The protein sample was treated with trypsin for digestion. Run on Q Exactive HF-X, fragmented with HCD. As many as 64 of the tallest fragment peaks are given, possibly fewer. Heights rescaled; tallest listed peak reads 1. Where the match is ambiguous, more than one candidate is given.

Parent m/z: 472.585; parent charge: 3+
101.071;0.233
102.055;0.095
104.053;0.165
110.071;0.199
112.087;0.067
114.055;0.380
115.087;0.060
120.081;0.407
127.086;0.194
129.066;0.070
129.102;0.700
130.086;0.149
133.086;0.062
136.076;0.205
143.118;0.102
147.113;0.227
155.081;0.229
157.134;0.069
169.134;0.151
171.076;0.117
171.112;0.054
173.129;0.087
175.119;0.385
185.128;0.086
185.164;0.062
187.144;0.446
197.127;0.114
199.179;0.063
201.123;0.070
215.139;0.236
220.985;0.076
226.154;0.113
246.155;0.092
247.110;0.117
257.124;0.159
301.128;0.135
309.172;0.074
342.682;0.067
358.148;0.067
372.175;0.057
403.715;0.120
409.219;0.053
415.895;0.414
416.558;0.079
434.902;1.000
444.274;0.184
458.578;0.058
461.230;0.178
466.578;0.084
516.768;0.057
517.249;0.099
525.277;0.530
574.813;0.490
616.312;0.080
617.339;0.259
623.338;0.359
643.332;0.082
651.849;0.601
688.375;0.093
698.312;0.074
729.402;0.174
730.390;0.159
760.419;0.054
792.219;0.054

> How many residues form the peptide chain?
The peptide is 12 residues long.

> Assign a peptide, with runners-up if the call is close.
[Acetyl]-AGPVKDREAFQR [very high]

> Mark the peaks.
434.90: y11+++
651.85: y11++
525.28: y8++
574.81: y9++
415.90: y10+++
120.08: immonium F
175.12: y1
114.06: b1
623.34: y10++
101.07: immonium Q
461.23: y7++
403.72: y6++
171.08: b2
102.06: immonium E
466.58: parent-H2O+++
643.33: y11-NH3++
112.09: immonium R-NH3
516.77: y8-NH3++